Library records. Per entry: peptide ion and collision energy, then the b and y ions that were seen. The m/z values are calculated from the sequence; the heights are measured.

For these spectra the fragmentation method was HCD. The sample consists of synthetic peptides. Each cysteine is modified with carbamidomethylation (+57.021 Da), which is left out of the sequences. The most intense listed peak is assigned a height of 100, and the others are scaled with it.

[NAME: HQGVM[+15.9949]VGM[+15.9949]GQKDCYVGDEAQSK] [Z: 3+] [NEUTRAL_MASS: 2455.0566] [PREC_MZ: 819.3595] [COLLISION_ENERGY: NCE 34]
m/z  Int.  annotation
147.113  27  y(1)
234.145  48  y(2)
266.125  50  b(2)
323.146  11  b(3)
362.203  32  y(3)
422.215  45  b(4)
433.241  46  y(4)
498.735  16  y(9)^2+
562.283  35  y(5)
569.250  24  b(5)
668.318  25  b(6)
677.310  9  y(6)
725.340  13  b(7)
734.332  100  y(7)
833.400  47  y(8)
996.463  47  y(9)
1057.455  9  b(10)

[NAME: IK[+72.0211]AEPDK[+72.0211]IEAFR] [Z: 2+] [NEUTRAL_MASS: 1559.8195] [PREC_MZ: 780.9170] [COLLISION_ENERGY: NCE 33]
m/z  Int.  annotation
175.119  60  y(1)
314.207  3  b(2)
322.187  30  y(2)
393.224  67  y(3)
418.237  8  y(6)^2+
522.267  89  y(4)
611.340  19  b(5)
635.351  100  y(5)
835.467  57  y(6)
1168.610  3  b(9)
1176.589  3  y(9)

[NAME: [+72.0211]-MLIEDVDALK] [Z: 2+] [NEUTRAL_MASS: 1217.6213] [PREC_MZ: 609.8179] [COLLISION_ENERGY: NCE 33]
m/z  Int.  annotation
147.113  11  y(1)
204.069  27  b(1)
260.197  12  y(2)
317.153  66  b(2)
331.234  22  y(3)
430.237  7  b(3)
446.261  19  y(4)
451.745  2  y(8)^2+
545.329  20  y(5)
559.280  1  b(4)
660.356  31  y(6)
674.307  1  b(5)
789.399  100  y(7)
902.483  65  y(8)
1015.567  13  y(9)

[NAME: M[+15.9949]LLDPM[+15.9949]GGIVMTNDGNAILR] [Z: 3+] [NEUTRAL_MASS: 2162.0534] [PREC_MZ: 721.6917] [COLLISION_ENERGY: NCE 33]
m/z  Int.  annotation
175.119  40  y(1)
261.127  19  b(2)
288.203  18  y(2)
374.211  16  b(3)
401.287  8  y(3)
472.324  9  y(4)
487.257  6  y(9)^2+
489.238  19  b(4)
586.291  5  b(5)
586.367  6  y(5)
643.389  68  y(6)
733.326  9  b(6)
758.416  43  y(7)
790.347  4  b(7)
847.369  53  b(8)
872.458  60  y(8)
895.432  4  y(17)^2+
960.453  56  b(9)
973.506  100  y(9)
1008.516  4  y(19)^2+
1059.521  20  b(10)
1104.547  82  y(10)
1203.615  38  y(11)
1430.742  5  y(14)

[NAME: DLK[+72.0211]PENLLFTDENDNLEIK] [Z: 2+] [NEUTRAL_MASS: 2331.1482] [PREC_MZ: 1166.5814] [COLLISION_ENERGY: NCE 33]
m/z  Int.  annotation
147.113  34  y(1)
229.118  30  b(2)
260.197  28  y(2)
429.234  100  b(3)
616.366  29  y(5)
845.436  31  y(7)
1190.554  68  y(10)
1337.622  63  y(11)
1450.706  71  y(12)
1903.928  39  y(16)